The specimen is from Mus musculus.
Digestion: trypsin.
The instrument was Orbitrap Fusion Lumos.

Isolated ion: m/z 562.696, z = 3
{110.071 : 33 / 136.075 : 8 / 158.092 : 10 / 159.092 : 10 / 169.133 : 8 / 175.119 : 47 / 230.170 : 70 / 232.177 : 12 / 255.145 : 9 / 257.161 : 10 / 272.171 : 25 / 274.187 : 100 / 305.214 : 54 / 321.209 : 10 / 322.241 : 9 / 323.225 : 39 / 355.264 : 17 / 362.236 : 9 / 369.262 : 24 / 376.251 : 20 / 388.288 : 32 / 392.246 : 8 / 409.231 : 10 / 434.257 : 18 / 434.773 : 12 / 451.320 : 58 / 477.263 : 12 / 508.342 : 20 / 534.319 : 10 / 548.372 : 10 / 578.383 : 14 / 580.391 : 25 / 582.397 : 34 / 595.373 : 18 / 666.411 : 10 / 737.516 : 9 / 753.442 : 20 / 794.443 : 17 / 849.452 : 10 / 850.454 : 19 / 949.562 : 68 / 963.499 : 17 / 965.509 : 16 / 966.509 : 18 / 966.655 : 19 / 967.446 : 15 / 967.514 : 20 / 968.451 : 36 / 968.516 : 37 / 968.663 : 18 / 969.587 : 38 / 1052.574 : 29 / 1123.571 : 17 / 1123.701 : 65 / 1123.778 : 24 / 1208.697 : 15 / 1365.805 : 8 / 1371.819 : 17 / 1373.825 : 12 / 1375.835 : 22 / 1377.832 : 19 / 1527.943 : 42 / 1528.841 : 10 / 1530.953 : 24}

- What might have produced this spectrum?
  [TMTpro]-K[TMTpro]PVSASGK[TMTpro]
How sure: confident

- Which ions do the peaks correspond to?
  - y7, 949.562
- y1, 451.320
- cleaved tag, 305.214
- b1^2+, 369.262
- y5, 753.442
- y2, 508.342
- y3, 595.373
- y4, 666.411
- b1, 737.516

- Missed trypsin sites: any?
  Missed cleavages: none.

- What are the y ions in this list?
  y1, y2, y3, y4, y5 and y7.